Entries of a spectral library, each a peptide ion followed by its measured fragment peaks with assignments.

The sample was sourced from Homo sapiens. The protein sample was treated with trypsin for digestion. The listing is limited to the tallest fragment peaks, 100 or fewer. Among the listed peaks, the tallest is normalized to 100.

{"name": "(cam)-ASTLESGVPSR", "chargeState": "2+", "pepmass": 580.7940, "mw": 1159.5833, "peaks": [[602.321, 100, "y6"], [731.363, 77, "y7"], [945.494, 56, "y9"], [359.201, 51, "y3"], [844.446, 40, "y8"], [515.288, 37, "y5"], [299.132, 27, "b3-H2O"], [1032.528, 21, "y10"], [412.216, 20, "b4-H2O"], [562.785, 17], [996.504, 14], [559.268, 14, "b5"], [458.268, 12, "y4"], [713.350, 8, "y7-H2O"], [342.174, 7, "y3-NH3"], [1042.514, 7], [281.122, 6], [394.206, 6], [1015.510, 5], [430.224, 5, "b4"], [514.248, 5], [685.315, 5, "b7-H2O"], [395.185, 5], [366.204, 5], [344.174, 4], [634.256, 4], [498.758, 4], [539.237, 4], [997.490, 3], [384.218, 3], [383.095, 3], [511.250, 3], [527.739, 3], [264.093, 3], [499.250, 3], [703.324, 3, "b7"], [413.213, 3], [927.493, 3, "y9-H2O"], [317.138, 3, "b3"], [1014.515, 3, "y10-H2O"], [432.212, 3], [293.323, 3], [238.150, 3], [802.413, 3], [367.190, 3], [523.239, 3], [431.205, 3], [817.851, 3], [540.784, 3], [550.285, 3], [554.783, 3], [216.094, 3, "b2"], [572.230, 3], [272.120, 2], [543.266, 2], [685.342, 2], [774.391, 2], [526.730, 2], [490.243, 2], [473.245, 2, "y9^2"], [846.426, 2], [480.748, 2], [291.459, 2], [571.783, 2, "precursor-H2O^2"], [403.234, 2], [300.116, 2], [601.296, 2], [649.287, 2], [556.268, 2], [523.253, 2], [284.156, 2, "VPS internal"], [215.136, 2, "TL internal"], [361.146, 2], [998.522, 2], [1043.501, 2], [213.084, 2], [347.148, 2], [349.187, 2], [486.254, 2], [357.211, 2], [524.728, 2], [479.217, 2], [568.262, 2], [447.234, 2], [602.368, 2], [324.147, 2], [488.858, 2], [610.288, 2], [908.443, 2], [146.337, 2], [338.183, 2], [455.189, 2], [511.765, 2], [957.472, 2], [557.248, 2], [123.938, 2], [413.198, 2], [527.774, 2], [383.172, 2], [505.231, 2]]}
ID confidence: highly likely

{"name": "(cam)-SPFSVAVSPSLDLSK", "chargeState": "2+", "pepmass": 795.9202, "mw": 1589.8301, "peaks": [[1016.556, 100, "y10"], [846.450, 85, "y8"], [557.265, 81, "b5-H2O"], [646.314, 74, "b6"], [326.112, 53], [945.520, 49, "y9"], [759.417, 48, "y7"], [994.453, 43], [575.275, 39, "b5"], [1267.624, 33], [476.210, 32, "b4"], [458.198, 28, "b4-H2O"], [647.309, 27], [1107.534, 24], [1202.652, 20, "y12"], [745.384, 20, "b7"], [512.251, 19], [724.389, 17, "y14^2 M+1"], [1154.543, 17], [723.893, 17, "y14^2"], [664.324, 14], [1115.614, 13, "y11"], [242.108, 13, "b2"], [602.285, 12], [486.223, 12], [1249.602, 12], [789.411, 11], [441.174, 11], [547.279, 11], [629.288, 11], [387.184, 11], [578.264, 10], [620.331, 10], [952.476, 9], [676.340, 9], [413.177, 9], [554.286, 8], [1136.521, 8], [1022.572, 8], [750.449, 8], [571.321, 8], [454.298, 8], [1068.506, 8], [459.183, 7], [804.322, 7], [529.273, 7], [564.258, 7], [468.220, 7], [599.320, 7], [1116.636, 7], [225.083, 7], [309.085, 7], [361.182, 6, "a3"], [431.220, 6], [601.289, 6], [389.181, 6, "b3"], [568.758, 6], [335.148, 6], [833.416, 6], [656.338, 6], [937.431, 6], [463.258, 6], [927.502, 6, "y9-H2O"], [372.152, 6], [609.289, 6], [1250.624, 6], [359.191, 6], [1166.547, 5], [345.160, 5], [530.269, 5], [1360.718, 5], [832.409, 5, "b8"], [760.454, 5], [506.255, 5], [508.248, 5], [578.281, 5], [788.408, 5], [448.216, 5, "a4"], [960.458, 5], [624.250, 4], [329.143, 4], [739.344, 4], [1239.615, 4], [962.443, 4], [500.234, 4], [552.216, 4], [728.353, 4], [779.397, 4], [461.191, 4], [563.788, 4], [700.308, 4], [773.407, 4], [777.404, 4], [487.235, 4], [181.229, 4], [458.228, 4], [577.762, 4], [659.823, 4], [699.336, 4], [1020.537, 4]]}
ID confidence: highly likely

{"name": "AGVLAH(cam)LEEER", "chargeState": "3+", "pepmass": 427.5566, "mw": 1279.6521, "peaks": [[605.312, 100, "y10^2"], [675.327, 85, "y5"], [435.206, 82, "y6^2"], [470.723, 78, "y7^2"], [527.266, 70, "y8^2"], [562.243, 49, "y4"], [940.443, 32, "y7"], [869.407, 28, "y6"], [576.799, 23, "y9^2"], [641.336, 16], [433.200, 14, "y3"], [304.157, 13, "y2"], [509.747, 11], [621.335, 9], [380.206, 9], [270.177, 8, "GVL internal"], [535.292, 8], [544.275, 7], [266.120, 7], [471.720, 7], [648.375, 6], [323.054, 5], [751.366, 5], [589.314, 5], [544.230, 5, "y4-H2O"], [465.288, 5], [379.206, 5, "LAH(cam) internal"], [590.325, 5], [272.028, 5], [923.425, 5, "y7-NH3"], [450.274, 5], [1053.506, 4], [478.269, 4], [906.444, 4], [302.015, 4], [1053.530, 4, "y8"], [448.212, 4], [712.315, 4], [281.177, 4], [335.214, 4], [248.781, 4], [276.408, 4], [269.117, 4], [320.915, 4], [390.540, 4], [527.108, 4], [943.452, 4], [273.518, 4], [277.046, 4], [342.438, 4], [639.767, 4], [228.128, 4], [293.028, 4], [490.247, 4], [212.997, 3], [300.517, 3], [357.782, 3], [527.289, 3], [238.125, 3], [508.299, 3], [348.642, 3], [274.009, 3], [337.601, 3], [387.187, 3], [437.378, 3], [476.230, 3], [849.437, 3], [500.960, 3], [566.252, 3, "H(cam)LEE internal"], [981.504, 3], [409.666, 3], [1036.504, 3, "y8-NH3"], [306.538, 3], [453.205, 3], [777.417, 3], [381.220, 3], [523.753, 3], [550.297, 3], [612.299, 3], [282.086, 3], [293.523, 3], [852.347, 3], [344.414, 3], [880.417, 3], [287.129, 3, "y2-NH3"], [456.681, 3], [507.293, 3], [561.375, 3], [274.957, 3], [317.162, 3], [500.745, 3], [513.249, 3], [389.649, 3], [279.034, 3], [718.343, 3], [276.130, 3], [464.292, 3], [732.396, 3], [253.096, 3], [507.304, 3]]}
ID confidence: highly likely